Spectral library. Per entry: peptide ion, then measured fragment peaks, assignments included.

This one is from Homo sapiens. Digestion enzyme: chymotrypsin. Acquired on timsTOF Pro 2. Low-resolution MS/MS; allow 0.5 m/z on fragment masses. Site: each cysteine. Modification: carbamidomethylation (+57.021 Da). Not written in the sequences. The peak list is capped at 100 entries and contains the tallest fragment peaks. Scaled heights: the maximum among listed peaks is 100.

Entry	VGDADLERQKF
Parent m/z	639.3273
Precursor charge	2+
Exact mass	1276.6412
MZ;rel. int. [%];label
244.1;8;a3
272.2;25;b3
277.2;11;y2-NH3
315.2;19;a4
355.2;10;
359.2;11;
369.2;8;
370.2;9;
405.2;15;y3-NH3
410.8;22;y6++
413.3;10;
426.7;9;
430.2;10;
439.8;10;
440.2;15;b5-H2O
463.9;8;
477.3;9;
499.3;12;
503.8;39;y8++
504.3;16;
507.3;16;
514.3;8;
517.8;8;
526.8;11;
535.3;11;
535.8;10;
543.3;10;
543.3;9;
544.3;8;
545.8;9;
555.8;13;
556.8;40;b10++
557.3;52;
561.3;11;y4-NH3 or y9++
561.3;9;
561.8;24;
565.4;10;
565.8;29;
569.0;13;
573.8;12;
578.4;30;y4
583.3;9;
584.0;10;
589.8;67;y10++
590.3;44;
590.8;15;
591.8;9;
594.6;15;
595.3;9;
597.9;11;
602.6;19;
610.6;9;
613.4;9;
616.6;12;
629.8;14;
629.9;14;
630.3;14;
630.3;34;p-H2O++
630.4;11;
630.8;100;
631.0;12;
631.3;24;
631.3;10;
632.4;16;
635.4;9;
635.6;16;
635.9;16;
655.0;8;
676.4;9;
682.3;9;b7-H2O
700.3;13;b7
700.4;13;
705.4;11;
707.4;30;y5
708.4;10;y5 M+1
724.9;8;
733.4;10;
770.4;31;
775.4;9;
775.4;9;
790.5;9;
792.4;9;
803.5;9;y6-NH3
808.8;9;
810.5;13;
820.5;54;y6
821.5;17;y6 M+1
857.4;9;
907.0;10;
907.5;13;
914.5;9;
935.5;46;y7
936.5;19;y7 M+1
984.5;16;b9
985.5;18;
985.5;12;
1013.5;19;
1178.6;22;y10
1179.6;10;y10 M+1
1179.6;9;
Certainty: very high, 99%

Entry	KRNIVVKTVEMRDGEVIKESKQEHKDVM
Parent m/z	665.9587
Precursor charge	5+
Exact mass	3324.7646
MZ;rel. int. [%];label
292.2;20;
306.2;12;
396.8;12;
419.8;50;b7++
470.8;13;
476.8;15;
484.4;21;
492.3;14;y4
512.4;14;b4
519.9;15;
551.3;36;
552.3;12;
559.8;14;
570.4;12;
584.4;76;b10++
584.9;30;
586.0;16;
590.3;12;
594.1;12;
610.9;15;
611.1;55;
611.4;42;b5
611.4;39;
612.4;22;
613.2;24;
616.4;19;
616.6;28;
617.0;44;
617.2;17;
628.8;13;
629.3;16;y5
629.4;15;
630.8;18;
631.4;25;
633.7;12;
636.2;33;
636.4;99;
636.6;97;
636.8;84;
637.0;19;
640.0;12;
653.4;14;
654.3;12;
655.1;29;
658.9;16;
659.4;13;
661.1;14;
662.0;14;
662.4;34;
662.6;35;p-H2O^5
662.8;38;
663.0;34;
663.2;74;
675.1;21;
675.4;18;
705.6;13;
709.4;20;
709.7;12;
709.9;23;
710.5;54;b6
711.5;20;b6 M+1
736.9;12;
741.4;12;
741.9;24;
742.4;33;
742.8;16;
758.4;19;y6
758.6;11;
763.7;14;
770.2;13;
770.4;46;
770.7;28;
770.9;14;
771.4;23;
788.4;15;
794.9;14;
795.2;16;
795.5;23;
799.7;11;
830.1;43;
830.4;100;y21+++
830.8;50;
831.1;13;
831.4;32;
844.4;21;
857.1;18;
872.8;21;
873.1;37;y22+++
873.4;12;
886.0;13;
888.4;12;
900.5;13;
905.8;17;
906.1;28;
906.5;31;
908.9;14;
928.0;12;
928.5;15;
939.5;13;
984.6;20;b17++
Certainty: very high, 99%

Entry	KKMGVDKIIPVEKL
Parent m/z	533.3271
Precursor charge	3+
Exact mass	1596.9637
MZ;rel. int. [%];label
260.2;9;y2
293.2;13;
305.7;11;
327.2;14;
329.2;10;
341.2;7;
349.8;23;
389.3;10;y3
394.3;34;b7++
397.2;9;
413.3;14;
432.8;13;
438.3;8;
441.8;22;
446.9;8;
450.8;13;b8++
451.8;15;
457.6;16;
479.2;14;
484.3;12;
490.3;15;
493.3;21;
494.3;10;
496.0;18;
497.8;9;
498.8;14;
507.3;93;b9++
512.6;12;
513.3;14;
514.4;13;
518.3;14;
527.3;9;
527.6;12;
527.7;13;
528.0;33;y9++
528.6;11;
541.8;8;
544.3;11;b5
548.3;11;
582.8;10;
583.7;12;
585.4;100;y5
586.4;10;y5 M+1
586.4;16;
586.4;7;
591.8;9;
598.4;8;
601.8;8;
606.9;18;
610.8;13;
613.4;9;
616.8;12;
618.8;8;
636.8;7;
640.3;8;
643.3;15;
658.3;9;
665.8;8;
666.5;7;
667.4;8;
669.3;7;
669.9;9;b12++
671.4;12;y12++
671.9;13;
683.9;9;
684.8;9;
685.7;8;
685.8;17;
685.9;9;
686.3;13;
686.3;20;
688.4;14;
698.5;52;y6
699.5;7;y6 M+1
704.9;22;
724.9;10;
733.9;9;b13++
735.5;24;y13++
736.0;23;
743.0;9;
743.3;17;
743.4;7;
743.5;9;
744.0;15;
772.5;33;
787.5;37;b7
793.5;11;
795.5;10;
811.6;14;y7
873.5;8;
874.5;13;
883.5;23;
885.5;9;
900.5;13;b8
900.6;8;
901.5;9;
901.9;7;
994.5;8;
1057.5;9;
1142.6;17;
Certainty: very high, 99%

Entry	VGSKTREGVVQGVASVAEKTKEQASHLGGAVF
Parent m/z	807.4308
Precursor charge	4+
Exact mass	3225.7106
MZ;rel. int. [%];label
257.2;6;
443.8;8;
457.8;12;b9++
458.3;6;
495.7;6;
507.3;9;b10++
512.0;7;
515.8;10;
543.0;8;
558.7;7;
563.3;10;y6
571.3;28;b11++
571.8;6;
589.0;6;
599.9;14;b12++
640.3;6;
649.4;29;b13++
650.7;8;
653.2;7;
672.9;6;
676.9;7;
677.7;7;
684.9;6;
685.4;8;
695.9;6;
712.4;7;
723.4;6;
723.9;10;
732.1;7;
734.7;8;
741.4;28;b7-NH3
741.7;50;
741.9;22;
742.2;33;
747.3;7;
748.4;7;
754.9;9;
755.4;7;
759.2;12;
759.4;11;
759.7;16;
760.4;9;
761.7;11;
762.7;6;
766.2;27;
766.4;64;
766.7;100;
766.9;40;
767.0;9;
767.2;37;
767.4;10;
768.9;6;
769.4;8;
770.0;9;
778.2;6;b16++
778.4;6;
781.5;6;
803.2;6;
803.2;18;p-H2O++++
803.4;28;
803.7;9;
803.9;11;
810.3;8;
814.0;12;
814.5;17;
836.9;8;y16++
837.5;16;
847.9;9;
879.5;6;
889.5;15;
914.5;9;b9
926.5;8;
926.8;6;
927.5;6;
930.0;11;
930.5;15;y18++
932.0;7;
953.2;10;
955.5;6;
964.9;7;
965.5;31;y19++
966.5;8;
969.5;8;y10-NH3
988.2;17;
988.5;15;
988.9;21;
989.5;13;
1021.2;7;
1021.5;15;
1021.9;30;
1022.5;15;
1024.9;8;
1043.5;9;
1044.0;26;y21++
1044.5;12;
1045.6;7;
1107.6;8;y22++
1115.5;8;y11
1117.5;6;
1142.6;6;
Certainty: very high, 99%

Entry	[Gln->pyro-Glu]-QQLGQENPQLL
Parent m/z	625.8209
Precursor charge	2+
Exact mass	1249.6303
MZ;rel. int. [%];label
157.1;11;
226.2;15;
240.1;21;b2
241.1;15;
245.2;16;y2
278.1;11;
297.2;11;
308.2;16;
325.2;19;a3
326.2;15;
339.2;11;
340.2;29;
341.2;12;
353.2;64;b3
354.2;12;b3 M+1
355.7;13;
357.2;12;
372.2;19;
382.2;15;a4
384.2;22;
393.2;13;b4-NH3
401.2;14;
410.2;25;b4
410.3;14;
412.2;21;
419.2;11;
420.2;14;
427.3;24;
428.3;17;
428.3;11;
429.2;13;
429.2;11;
431.7;21;
438.3;13;
448.2;10;
452.3;12;y4-H2O
453.3;16;
453.3;32;y4-NH3
454.3;12;y4-NH3 M+1
454.3;10;
469.2;22;
469.2;21;
470.2;21;
470.3;100;y4
476.2;10;
486.8;23;
488.7;13;
492.2;13;
509.2;11;
514.3;26;
521.3;16;b5-NH3
524.3;11;
525.3;16;
538.3;44;b5
542.3;23;
543.3;34;
548.3;11;
567.3;17;y5-NH3
581.3;19;
582.3;13;
583.3;11;
584.4;28;y5
597.3;13;
597.7;36;
598.3;18;
611.3;13;
631.3;14;
636.3;13;
637.3;24;
637.8;27;
654.3;18;
655.3;12;
656.3;17;
656.4;15;
657.4;14;
665.4;13;
667.3;72;b6
668.4;14;b6 M+1
677.3;21;
705.3;11;
709.4;23;
710.4;12;
733.3;20;
750.4;21;
753.4;12;
758.4;11;
763.3;14;b7-H2O
767.4;53;
781.4;17;b7
782.4;21;
789.5;25;
814.1;13;
895.4;10;
898.4;12;
898.5;18;y8
989.4;20;b9-NH3
990.4;11;b9-NH3 M+1
990.6;19;
1120.5;12;
1121.5;14;
Certainty: very high, 99%

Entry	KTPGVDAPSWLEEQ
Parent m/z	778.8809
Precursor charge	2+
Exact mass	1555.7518
MZ;rel. int. [%];label
230.2;32;b2
258.1;41;
276.2;43;y2
285.2;15;
298.2;16;
343.3;16;
384.3;15;b4
387.2;68;
388.2;30;
405.2;100;y3
406.2;20;y3 M+1
441.2;17;
443.3;19;
456.3;16;
489.3;15;
497.4;54;
513.3;23;
518.3;34;y4
518.3;25;
519.3;16;
520.3;27;
520.8;19;
547.3;17;
554.3;21;
555.3;17;
567.8;39;
568.3;24;
572.8;18;
576.8;41;b11++
577.3;17;
577.3;19;
577.8;29;
592.3;19;
598.3;51;b6
599.3;20;b6 M+1
599.4;16;
600.8;21;
604.3;15;
609.3;18;
609.3;15;
625.4;18;
632.8;23;
640.3;19;
641.3;23;a7 or b12++
641.4;15;
641.8;17;
642.3;20;
648.8;15;
649.3;17;
651.4;17;b7-H2O
654.3;18;
662.8;24;
663.3;23;
665.3;18;
669.4;71;b7
670.3;22;b7 M+1
670.4;26;
671.4;16;
678.3;47;
691.9;27;
700.4;19;
704.3;16;y5
705.9;79;
706.4;87;
706.9;98;
712.4;41;
712.9;41;
713.4;32;
722.4;41;
725.4;18;
741.3;17;
741.4;21;
760.9;16;
767.4;16;
768.6;23;
769.9;92;p-H2O++
769.9;18;
770.9;17;
780.9;25;
853.4;44;b9
854.5;34;
869.4;29;
888.4;67;y7
901.4;15;
923.5;22;
959.4;24;y8
960.4;16;y8 M+1
1039.5;34;b10
1040.5;16;b10 M+1
1040.5;40;
1052.5;19;
1060.5;32;
1074.5;28;y9
1152.6;28;b11
1153.6;33;
1281.6;41;b12
1282.6;27;b12 M+1
1283.6;17;
1327.6;17;y12
1328.6;15;y12 M+1
Certainty: very high, 99%